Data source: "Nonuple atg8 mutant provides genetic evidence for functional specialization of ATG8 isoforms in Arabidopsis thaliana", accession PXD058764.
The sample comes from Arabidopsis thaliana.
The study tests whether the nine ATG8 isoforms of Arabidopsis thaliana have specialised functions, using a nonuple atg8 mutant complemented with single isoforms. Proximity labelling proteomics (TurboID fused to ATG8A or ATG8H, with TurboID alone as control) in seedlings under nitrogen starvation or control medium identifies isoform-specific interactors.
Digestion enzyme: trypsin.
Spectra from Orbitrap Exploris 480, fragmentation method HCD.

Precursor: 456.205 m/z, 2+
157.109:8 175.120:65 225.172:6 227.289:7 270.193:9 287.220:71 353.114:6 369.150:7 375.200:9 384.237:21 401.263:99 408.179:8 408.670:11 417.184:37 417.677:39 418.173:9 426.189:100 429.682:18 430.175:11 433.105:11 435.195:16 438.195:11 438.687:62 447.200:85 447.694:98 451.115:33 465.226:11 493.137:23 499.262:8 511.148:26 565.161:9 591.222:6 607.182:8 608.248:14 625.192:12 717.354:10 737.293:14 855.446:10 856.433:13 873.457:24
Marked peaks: 175.12 (y1 +R) | 375.20 (y3 +AE) | 270.19 (b2 +RL) | 384.24 (b3 +N) | 608.25 (b5 +D(ca)A) | 737.29 (b6 +E) | 369.15 (b6^2+) | 157.11 (y1-H2O) | 511.15 (y4-NH3) | 625.19 (y5-NH3) | 591.22 (b5-NH3) | 447.20 (prec-H2O^2+) | 447.69 (prec-NH3^2+)
Best hit: RLNDAER, carrying a calcium ion in place of two protons (+37.947 Da) at an undetermined site
Probability correct: 90%
Lower-ranked matches: none found
Observed mass: 910.395 Da